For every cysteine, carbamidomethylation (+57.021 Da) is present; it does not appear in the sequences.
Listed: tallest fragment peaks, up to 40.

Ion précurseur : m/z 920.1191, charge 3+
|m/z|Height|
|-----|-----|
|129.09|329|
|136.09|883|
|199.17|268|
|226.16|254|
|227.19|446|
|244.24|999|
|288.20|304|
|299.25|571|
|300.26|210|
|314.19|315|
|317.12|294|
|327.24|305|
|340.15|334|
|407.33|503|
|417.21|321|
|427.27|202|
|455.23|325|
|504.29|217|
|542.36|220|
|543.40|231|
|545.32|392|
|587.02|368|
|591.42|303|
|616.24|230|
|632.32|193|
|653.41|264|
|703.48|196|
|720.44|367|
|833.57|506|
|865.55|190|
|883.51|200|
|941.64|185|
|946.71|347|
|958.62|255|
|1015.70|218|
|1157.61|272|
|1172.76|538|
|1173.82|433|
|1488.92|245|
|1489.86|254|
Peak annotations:
244.24 y2
136.09 immonium Y
299.25 a2
1172.76 y10
833.57 y7
407.33 y3
227.19 y2-NH3
1173.82 y10+i
587.02 y10(2+)
720.44 y6
946.71 y8
455.23 b3
327.24 b2
591.42 y5
1157.61 b9
958.62 b7
1489.86 y13+i
226.16 y2-H2O
1488.92 y13
542.36 b4
427.27 a3
703.48 y6-NH3
Proposed peptides:
* YYQSPW(kyn)EQAISNDPELLEALYPK - strong
Modifications: oxidation to kynurenine on W6
Formula: C127H184N28O41
Mass error: +6.6 ppm
Backbone bonds with an ion: 13 of 22
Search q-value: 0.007
From protein: Myozenin-2 (MYOZ2, Q9NPC6)
Residues: 147-169
Order taken from the database: P5-E7, Q8-A9, S11-D13, P14-E15, A19-L20, P22-K23

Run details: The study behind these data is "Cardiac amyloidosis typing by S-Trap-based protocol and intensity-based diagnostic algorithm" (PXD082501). The sample under study is from Homo sapiens. Congo-red-stained endomyocardial biopsy sections; amyloid-rich areas laser-capture microdissected; S-Trap trypsin digestion; label-free nanoLC-MS/MS on Orbitrap Fusion. Recorded for this sample: material: endomyocardial biopsy, amyloid-rich microdissected area; clinical group: cardiac amyloidosis; extract: S-Trap tryptic digest. Proteins were subjected to digestion with trypsin. Instrument and fragmentation method: Orbitrap Fusion, HCD. Expect fragment mass errors of up to 0.5 m/z.